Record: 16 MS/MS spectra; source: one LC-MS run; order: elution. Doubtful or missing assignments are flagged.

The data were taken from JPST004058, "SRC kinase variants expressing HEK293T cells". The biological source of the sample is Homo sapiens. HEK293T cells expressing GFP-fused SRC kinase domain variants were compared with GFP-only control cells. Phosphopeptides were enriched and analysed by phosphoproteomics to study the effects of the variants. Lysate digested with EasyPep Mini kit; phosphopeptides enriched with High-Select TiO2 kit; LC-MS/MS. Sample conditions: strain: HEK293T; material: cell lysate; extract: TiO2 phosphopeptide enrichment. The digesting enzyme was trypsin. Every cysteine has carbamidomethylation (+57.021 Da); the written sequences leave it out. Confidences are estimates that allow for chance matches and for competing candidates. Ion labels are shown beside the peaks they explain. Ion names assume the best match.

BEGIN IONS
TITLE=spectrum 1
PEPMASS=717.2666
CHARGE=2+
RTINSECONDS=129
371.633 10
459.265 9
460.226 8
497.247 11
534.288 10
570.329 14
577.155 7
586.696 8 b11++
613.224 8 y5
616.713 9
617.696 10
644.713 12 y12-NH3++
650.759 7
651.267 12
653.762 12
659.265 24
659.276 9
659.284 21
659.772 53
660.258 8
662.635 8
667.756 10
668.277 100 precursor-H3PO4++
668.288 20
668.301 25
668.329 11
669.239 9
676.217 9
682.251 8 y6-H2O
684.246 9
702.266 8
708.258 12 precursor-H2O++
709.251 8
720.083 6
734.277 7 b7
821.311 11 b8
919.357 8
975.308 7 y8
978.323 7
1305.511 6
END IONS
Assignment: KSDGACDSPSS[+79.9663]DK [50%]; or KSDGACDSPS[+79.9663]SDK [35%]
Protein: Tyrosine-protein kinase BAZ1B (BAZ1B, Q9UIG0)
Position in protein: 151-163

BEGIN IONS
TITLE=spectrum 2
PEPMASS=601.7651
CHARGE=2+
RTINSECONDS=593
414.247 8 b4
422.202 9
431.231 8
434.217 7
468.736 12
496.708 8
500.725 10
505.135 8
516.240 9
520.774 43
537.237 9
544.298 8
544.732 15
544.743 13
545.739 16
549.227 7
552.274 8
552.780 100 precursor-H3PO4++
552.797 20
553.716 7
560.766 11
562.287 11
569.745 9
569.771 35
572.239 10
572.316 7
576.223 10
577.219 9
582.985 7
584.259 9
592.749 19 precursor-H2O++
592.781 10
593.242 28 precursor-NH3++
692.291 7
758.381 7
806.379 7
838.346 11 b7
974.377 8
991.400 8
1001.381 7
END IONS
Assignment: RGSLS[+79.9663]QEM[+15.9949]AK [55%]; or RGS[+79.9663]LSQEM[+15.9949]AK [5%]

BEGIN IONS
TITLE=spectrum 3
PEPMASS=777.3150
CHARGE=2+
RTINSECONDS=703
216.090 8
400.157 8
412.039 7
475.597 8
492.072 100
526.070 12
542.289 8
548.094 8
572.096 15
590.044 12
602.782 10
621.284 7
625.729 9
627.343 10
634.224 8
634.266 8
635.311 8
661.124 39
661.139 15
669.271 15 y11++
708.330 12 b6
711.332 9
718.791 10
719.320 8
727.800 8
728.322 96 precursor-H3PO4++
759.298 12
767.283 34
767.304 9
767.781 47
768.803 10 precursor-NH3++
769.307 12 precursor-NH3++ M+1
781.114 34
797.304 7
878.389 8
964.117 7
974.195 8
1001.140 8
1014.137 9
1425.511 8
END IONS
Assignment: SEFTSRDS[+79.9663]QSSDK [35%]; or SEFTSRDSQSS[+79.9663]DK [5%]; or SEFTSRDSQS[+79.9663]SDK [5%]; or SEFTS[+79.9663]RDSQSSDK [5%]

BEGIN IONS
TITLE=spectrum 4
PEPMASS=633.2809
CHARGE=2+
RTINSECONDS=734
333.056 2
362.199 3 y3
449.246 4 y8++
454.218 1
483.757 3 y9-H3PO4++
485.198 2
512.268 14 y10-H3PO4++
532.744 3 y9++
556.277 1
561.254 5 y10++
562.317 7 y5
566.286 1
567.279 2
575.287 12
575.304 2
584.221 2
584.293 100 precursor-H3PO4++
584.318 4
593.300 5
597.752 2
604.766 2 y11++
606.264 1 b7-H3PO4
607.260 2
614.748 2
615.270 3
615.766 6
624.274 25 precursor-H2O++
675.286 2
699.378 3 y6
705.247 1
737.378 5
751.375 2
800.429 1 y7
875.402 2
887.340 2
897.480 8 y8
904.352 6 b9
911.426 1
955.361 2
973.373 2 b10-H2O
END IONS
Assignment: GSGS[+79.9663]PTHSLSQK [99%]
Matched intensity: 74%
Backbone bonds with an ion: 8 of 11
Protein: Protein PIMREG (PIMREG, Q9BSJ6)
Position in protein: 128-139

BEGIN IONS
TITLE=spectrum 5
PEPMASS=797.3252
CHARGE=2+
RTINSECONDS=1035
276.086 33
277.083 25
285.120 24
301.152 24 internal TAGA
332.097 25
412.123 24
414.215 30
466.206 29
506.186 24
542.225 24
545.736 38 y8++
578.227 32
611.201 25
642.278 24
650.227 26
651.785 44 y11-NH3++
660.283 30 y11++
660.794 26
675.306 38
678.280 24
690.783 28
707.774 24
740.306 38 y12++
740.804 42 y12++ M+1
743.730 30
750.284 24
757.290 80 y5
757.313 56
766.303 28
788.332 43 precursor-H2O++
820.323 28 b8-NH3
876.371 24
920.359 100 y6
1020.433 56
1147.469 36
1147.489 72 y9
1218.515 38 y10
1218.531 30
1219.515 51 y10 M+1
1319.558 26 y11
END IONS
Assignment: NCTAGAVYTY[+79.9663]HEK [98%]
Matched intensity: 46%
Backbone bonds with an ion: 7 of 12
Protein: Nitric oxide synthase-interacting protein (NOSIP, Q9Y314)
Position in protein: 7-19

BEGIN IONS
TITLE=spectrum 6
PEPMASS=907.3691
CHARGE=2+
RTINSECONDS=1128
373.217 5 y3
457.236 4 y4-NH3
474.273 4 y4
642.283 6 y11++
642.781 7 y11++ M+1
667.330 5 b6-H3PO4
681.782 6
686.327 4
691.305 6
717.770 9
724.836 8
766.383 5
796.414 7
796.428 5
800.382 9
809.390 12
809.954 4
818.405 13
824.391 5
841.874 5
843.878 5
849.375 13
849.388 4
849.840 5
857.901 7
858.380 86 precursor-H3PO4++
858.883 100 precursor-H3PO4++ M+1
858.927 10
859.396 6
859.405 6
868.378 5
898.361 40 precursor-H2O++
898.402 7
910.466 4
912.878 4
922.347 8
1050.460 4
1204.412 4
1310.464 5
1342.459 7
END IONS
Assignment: SYIS[+79.9663]PHSS[+79.9663]PSHTPTR [20%]; or S[+79.9663]YISPHSS[+79.9663]PSHTPTR [15%]; or SYIS[+79.9663]PHS[+79.9663]SPSHTPTR [10%]; or SYIS[+79.9663]PHSSPS[+79.9663]HTPTR [5%]

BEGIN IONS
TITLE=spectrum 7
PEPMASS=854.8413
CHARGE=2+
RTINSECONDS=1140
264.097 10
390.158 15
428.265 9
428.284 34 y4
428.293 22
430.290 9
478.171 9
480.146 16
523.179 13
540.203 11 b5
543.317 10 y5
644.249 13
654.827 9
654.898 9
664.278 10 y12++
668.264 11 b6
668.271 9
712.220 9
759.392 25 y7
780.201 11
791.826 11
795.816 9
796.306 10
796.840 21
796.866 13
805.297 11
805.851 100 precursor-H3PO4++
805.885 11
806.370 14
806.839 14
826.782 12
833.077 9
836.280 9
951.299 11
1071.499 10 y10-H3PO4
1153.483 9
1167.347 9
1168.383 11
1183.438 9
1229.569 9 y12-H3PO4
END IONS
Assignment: HEDGTQS[+79.9663]DSEDPLAK [90%]
Matched intensity: 38%
Backbone bonds with an ion: 6 of 14
Protein: Centrosomal protein of 170 kDa protein B (CEP170B, Q9Y4F5)
Position in protein: 354-368

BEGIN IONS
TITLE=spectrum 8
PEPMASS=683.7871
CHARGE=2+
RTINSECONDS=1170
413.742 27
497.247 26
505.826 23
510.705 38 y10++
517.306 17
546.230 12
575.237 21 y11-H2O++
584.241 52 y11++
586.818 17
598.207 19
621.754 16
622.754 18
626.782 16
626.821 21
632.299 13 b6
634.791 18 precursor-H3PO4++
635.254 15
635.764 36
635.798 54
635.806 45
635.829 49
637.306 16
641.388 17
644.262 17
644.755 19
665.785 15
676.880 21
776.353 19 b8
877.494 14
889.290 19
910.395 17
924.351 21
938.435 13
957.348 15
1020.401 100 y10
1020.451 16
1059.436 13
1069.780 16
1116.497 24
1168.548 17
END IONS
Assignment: AQFPSTSGGSGY[+79.9663]K [60%]; or AQFPSTS[+79.9663]GGSGYK [15%]; or AQFPSTSGGS[+79.9663]GYK [10%]

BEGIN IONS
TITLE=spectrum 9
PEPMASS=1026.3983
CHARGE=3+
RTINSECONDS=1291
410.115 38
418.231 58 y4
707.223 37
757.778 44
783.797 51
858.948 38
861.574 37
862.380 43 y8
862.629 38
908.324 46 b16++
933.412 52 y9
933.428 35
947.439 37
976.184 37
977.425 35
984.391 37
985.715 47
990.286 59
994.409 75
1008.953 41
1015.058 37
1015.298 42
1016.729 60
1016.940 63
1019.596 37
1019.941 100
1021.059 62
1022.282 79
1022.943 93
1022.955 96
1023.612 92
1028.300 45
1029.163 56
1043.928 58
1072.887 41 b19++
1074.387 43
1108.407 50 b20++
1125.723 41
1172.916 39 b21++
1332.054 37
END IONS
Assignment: EGSS[+79.9663]EKEEGEQEEGETEAEAEGEEAEAK [30%]; or EGS[+79.9663]SEKEEGEQEEGETEAEAEGEEAEAK [30%]

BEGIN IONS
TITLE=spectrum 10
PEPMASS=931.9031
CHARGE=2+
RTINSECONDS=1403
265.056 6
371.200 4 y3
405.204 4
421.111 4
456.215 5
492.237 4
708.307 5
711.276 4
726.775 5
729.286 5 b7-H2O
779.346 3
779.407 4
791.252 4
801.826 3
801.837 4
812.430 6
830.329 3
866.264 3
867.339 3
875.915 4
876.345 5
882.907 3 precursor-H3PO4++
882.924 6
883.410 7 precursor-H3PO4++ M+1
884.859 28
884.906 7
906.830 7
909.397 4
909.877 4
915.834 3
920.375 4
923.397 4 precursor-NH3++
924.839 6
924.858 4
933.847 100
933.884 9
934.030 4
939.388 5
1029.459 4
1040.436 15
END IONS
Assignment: ESPSSMQPQPLET[+79.9663]SHK [25%]; or ESPSSMQPQPLETS[+79.9663]HK [15%]; or ES[+79.9663]PSSMQPQPLETSHK [10%]; or ESPSS[+79.9663]MQPQPLETSHK [5%]

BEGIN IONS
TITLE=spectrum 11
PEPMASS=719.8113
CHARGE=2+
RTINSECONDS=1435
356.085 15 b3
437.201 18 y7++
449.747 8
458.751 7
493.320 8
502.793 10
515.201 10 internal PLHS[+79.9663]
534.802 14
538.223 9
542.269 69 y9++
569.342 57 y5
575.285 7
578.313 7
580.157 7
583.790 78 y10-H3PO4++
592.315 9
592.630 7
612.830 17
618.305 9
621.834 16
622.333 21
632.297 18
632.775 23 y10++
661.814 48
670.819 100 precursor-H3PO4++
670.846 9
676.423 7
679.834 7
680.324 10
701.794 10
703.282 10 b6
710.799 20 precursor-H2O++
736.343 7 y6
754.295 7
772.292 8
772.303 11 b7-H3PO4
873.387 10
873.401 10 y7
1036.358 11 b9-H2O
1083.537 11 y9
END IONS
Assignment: SST[+79.9663]PLHS[+79.9663]PSPIR [90%]
Matched intensity: 61%
Backbone bonds with an ion: 5 of 11
Protein: BAG family molecular chaperone regulator 3 (BAG3, O95817)
Position in protein: 283-294

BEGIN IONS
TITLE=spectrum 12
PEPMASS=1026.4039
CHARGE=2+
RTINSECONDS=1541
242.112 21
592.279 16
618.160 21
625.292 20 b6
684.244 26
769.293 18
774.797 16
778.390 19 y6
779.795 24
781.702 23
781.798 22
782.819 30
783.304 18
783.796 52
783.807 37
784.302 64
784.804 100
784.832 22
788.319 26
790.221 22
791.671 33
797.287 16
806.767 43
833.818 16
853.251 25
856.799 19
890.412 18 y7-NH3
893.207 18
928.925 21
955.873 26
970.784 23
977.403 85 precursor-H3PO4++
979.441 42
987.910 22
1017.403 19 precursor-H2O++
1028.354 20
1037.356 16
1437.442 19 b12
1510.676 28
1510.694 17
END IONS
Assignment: VASETHS[+79.9663]EGS[+79.9663]EYEELPK [35%]; or VASETHS[+79.9663]EGSEY[+79.9663]EELPK [15%]; or VASETHSEGS[+79.9663]EY[+79.9663]EELPK [5%]

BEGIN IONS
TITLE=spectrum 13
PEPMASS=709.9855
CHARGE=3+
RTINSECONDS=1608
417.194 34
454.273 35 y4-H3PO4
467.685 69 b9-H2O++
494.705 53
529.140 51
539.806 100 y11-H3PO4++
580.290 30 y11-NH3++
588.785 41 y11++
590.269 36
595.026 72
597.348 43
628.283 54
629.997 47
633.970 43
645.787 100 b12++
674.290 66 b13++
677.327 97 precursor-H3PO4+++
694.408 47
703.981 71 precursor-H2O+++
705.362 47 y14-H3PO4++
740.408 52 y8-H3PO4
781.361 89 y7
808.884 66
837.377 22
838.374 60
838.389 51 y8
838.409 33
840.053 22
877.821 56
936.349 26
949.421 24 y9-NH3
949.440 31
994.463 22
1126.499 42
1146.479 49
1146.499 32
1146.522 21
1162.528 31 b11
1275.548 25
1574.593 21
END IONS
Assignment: QGSNPHESDPLQGSAALS[+79.9663]PR [90%]
Matched intensity: 47%
Backbone bonds with an ion: 4 of 19
Protein: Homeobox protein DLX-6 (DLX6, P56179)
Position in protein: 110-129

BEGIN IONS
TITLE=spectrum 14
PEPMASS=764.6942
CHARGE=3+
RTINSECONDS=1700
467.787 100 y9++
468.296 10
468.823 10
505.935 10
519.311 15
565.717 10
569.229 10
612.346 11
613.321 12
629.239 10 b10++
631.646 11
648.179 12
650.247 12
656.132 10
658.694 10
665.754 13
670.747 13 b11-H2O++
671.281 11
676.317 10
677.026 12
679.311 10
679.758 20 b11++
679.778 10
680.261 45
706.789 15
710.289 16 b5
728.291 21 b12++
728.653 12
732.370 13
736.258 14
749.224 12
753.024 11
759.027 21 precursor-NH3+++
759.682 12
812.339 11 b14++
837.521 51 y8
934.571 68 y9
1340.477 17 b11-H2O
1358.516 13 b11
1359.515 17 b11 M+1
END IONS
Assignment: KRES[+79.9663]ESESDETPPAAPQLIK [50%]; or KRESESES[+79.9663]DETPPAAPQLIK [20%]; or KRESES[+79.9663]ESDETPPAAPQLIK [15%]
Protein: H/ACA ribonucleoprotein complex subunit DKC1 (DKC1, O60832)
Position in protein: 448-467

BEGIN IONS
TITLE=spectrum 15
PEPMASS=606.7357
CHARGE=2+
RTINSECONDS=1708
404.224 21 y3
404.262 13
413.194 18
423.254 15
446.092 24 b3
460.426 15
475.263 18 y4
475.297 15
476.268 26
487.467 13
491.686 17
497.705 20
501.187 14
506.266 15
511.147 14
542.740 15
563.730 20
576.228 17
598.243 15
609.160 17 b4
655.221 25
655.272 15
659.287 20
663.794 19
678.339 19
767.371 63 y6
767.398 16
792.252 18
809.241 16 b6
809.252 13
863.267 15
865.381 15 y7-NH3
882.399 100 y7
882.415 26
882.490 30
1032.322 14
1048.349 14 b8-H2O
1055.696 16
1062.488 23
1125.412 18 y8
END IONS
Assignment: SY[+79.9663]DYEAWAK [85%]; or S[+79.9663]YDYEAWAK [15%]
Matched intensity: 37%
Backbone bonds with an ion: 6 of 8
Protein: RNA polymerase II-associated protein 3 (RPAP3, Q9H6T3)
Position in protein: 87-95

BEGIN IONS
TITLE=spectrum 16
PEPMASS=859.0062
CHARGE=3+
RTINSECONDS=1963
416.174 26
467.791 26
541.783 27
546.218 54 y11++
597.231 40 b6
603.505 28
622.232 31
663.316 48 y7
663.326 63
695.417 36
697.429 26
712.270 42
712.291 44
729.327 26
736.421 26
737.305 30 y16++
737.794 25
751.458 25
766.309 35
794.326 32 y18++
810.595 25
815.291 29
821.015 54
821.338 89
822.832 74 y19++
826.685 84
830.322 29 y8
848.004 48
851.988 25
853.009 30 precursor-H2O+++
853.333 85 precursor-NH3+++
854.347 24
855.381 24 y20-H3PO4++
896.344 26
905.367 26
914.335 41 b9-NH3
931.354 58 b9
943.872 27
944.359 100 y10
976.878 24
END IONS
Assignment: GFGDGYNGYGGGPGGGNFGGS[+79.9663]PGYGGGR [85%]
Matched intensity: 40%
Backbone bonds with an ion: 8 of 27
Protein: Heterogeneous nuclear ribonucleoproteins A2/B1 (HNRNPA2B1, P22626)
Position in protein: 239-266